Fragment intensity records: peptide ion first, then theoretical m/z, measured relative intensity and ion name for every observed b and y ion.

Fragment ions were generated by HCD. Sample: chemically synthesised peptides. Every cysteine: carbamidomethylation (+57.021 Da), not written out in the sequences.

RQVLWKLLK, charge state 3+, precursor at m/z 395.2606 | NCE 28
  384.235  100 [b3+]
  497.319  70 [b4+]
  687.455  51 [y5+]
  285.167  46 [b2+]
  683.399  41 [b5+]
  147.113  33 [y1+]
  373.281  33 [y3+]
  501.376  32 [y4+]
  462.793  29 [b7++]
  260.197  21 [y2+]
  811.494  14 [b6+]
  519.335  11 [b8++]
  800.539  8 [y6+]
  344.231  7 [y5++]
  924.578  4 [b7+]
  251.192  3 [y4++]
  342.203  3 [b5++]
  400.773  3 [y6++]
  192.621  2 [b3++]
  249.163  1 [b4++]
  406.250  1 [b6++]

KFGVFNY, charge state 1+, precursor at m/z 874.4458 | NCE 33
  432.261  100 [b4+]
  579.329  91 [b5+]
  296.124  48 [y2+]
  693.372  46 [b6+]
  443.193  35 [y3+]
  276.171  34 [b2+]
  333.192  27 [b3+]
  746.351  18 [y6+]
  599.282  6 [y5+]
  182.081  4 [y1+]

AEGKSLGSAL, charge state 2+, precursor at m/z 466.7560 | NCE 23
  732.425  100 [y8+]
  201.087  77 [b2+]
  132.102  71 [y1+]
  801.410  57 [b9+]
  203.139  36 [y2+]
  730.373  31 [b8+]
  401.209  24 [b9++]
  365.690  10 [b8++]
  586.320  10 [b6+]
  347.193  7 [y4+]
  643.341  7 [b7+]
  431.237  6 [y9++]
  861.468  6 [y9+]
  258.108  3 [b3+]
  290.171  3 [y3+]
  547.309  3 [y6+]
  675.404  3 [y7+]
  386.203  2 [b4+]
  460.277  2 [y5+]
  473.235  2 [b5+]

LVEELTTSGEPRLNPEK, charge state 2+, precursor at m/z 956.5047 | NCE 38
  853.489  100 [y7+]
  213.160  67 [b2+]
  1328.680  63 [y12+]
  1227.633  51 [y11+]
  1126.585  44 [y10+]
  471.245  34 [b4+]
  1039.553  30 [y9+]
  342.202  29 [b3+]
  373.208  26 [y3+]
  1441.765  18 [y13+]
  147.113  10 [y1+]
  1570.807  7 [y14+]
  487.251  6 [y4+]
  982.532  5 [y8+]
  1539.801  5 [b14+]
  1699.850  5 [y15+]
  276.155  4 [y2+]
  584.329  4 [b5+]
  600.335  4 [y5+]
  1312.674  4 [b12+]
  614.320  2 [y11++]
  664.844  1 [y12++]

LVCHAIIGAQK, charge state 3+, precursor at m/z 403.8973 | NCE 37
  403.230  100 [y4+]
  147.113  64 [y1+]
  516.314  57 [y5+]
  581.286  44 [b5+]
  275.171  35 [y2+]
  700.435  34 [y7+]
  629.398  31 [y6+]
  419.251  25 [y8++]
  510.249  13 [b4+]
  213.160  12 [b2+]
  346.208  10 [y3+]
  404.231  10 [b7++]
  694.370  7 [b6+]
  837.494  7 [y8+]

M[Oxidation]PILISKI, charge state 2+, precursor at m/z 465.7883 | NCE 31
  347.229  100 [y3+]
  460.313  70 [y4+]
  358.180  67 [b3+]
  573.397  62 [y5+]
  471.264  52 [b4+]
  245.095  46 [b2+]
  260.197  46 [y2+]
  132.102  37 [y1+]
  783.534  34 [y7+]
  392.271  25 [y7++]
  686.481  25 [y6+]
  584.348  23 [b5+]
  671.380  12 [b6+]
  799.475  5 [b7+]
  400.241  4 [b7++]

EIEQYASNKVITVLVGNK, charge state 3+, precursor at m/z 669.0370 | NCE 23
  730.446  100 [y7+]
  881.989  100 [y16++]
  843.530  64 [y8+]
  753.438  59 [y14++]
  671.906  50 [y13++]
  530.330  45 [y5+]
  817.467  41 [y15++]
  243.134  27 [b2+]
  636.388  27 [y12++]
  417.246  23 [y4+]
  581.791  23 [b10++]
  318.177  18 [y3+]
  422.269  14 [y8++]
  942.598  9 [y9+]
  1162.574  9 [b10+]
  365.727  5 [y7++]
  532.256  5 [b9++]
  638.333  5 [b11++]
  872.978  5 [b16++]

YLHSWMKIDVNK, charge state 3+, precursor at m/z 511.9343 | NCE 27
  629.324  100 [y10++]
  560.795  24 [y9++]
  588.335  19 [y5+]
  685.866  17 [y11++]
  414.214  15 [b3+]
  475.251  14 [y4+]
  277.155  11 [b2+]
  360.224  9 [y3+]
  587.789  8 [b9++]
  818.365  8 [b6+]
  147.113  7 [y1+]
  716.430  7 [y6+]
  261.156  6 [y2+]
  358.719  4 [y6++]
  517.279  4 [y8++]
  637.324  4 [b10++]
  687.325  4 [b5+]
  1033.550  4 [y8+]
  294.671  3 [y5++]
  473.734  3 [b7++]
  501.246  3 [b4+]
  530.276  3 [b8++]
  694.345  3 [b11++]
  847.471  3 [y7+]
  1120.582  3 [y9+]
  946.460  2 [b7+]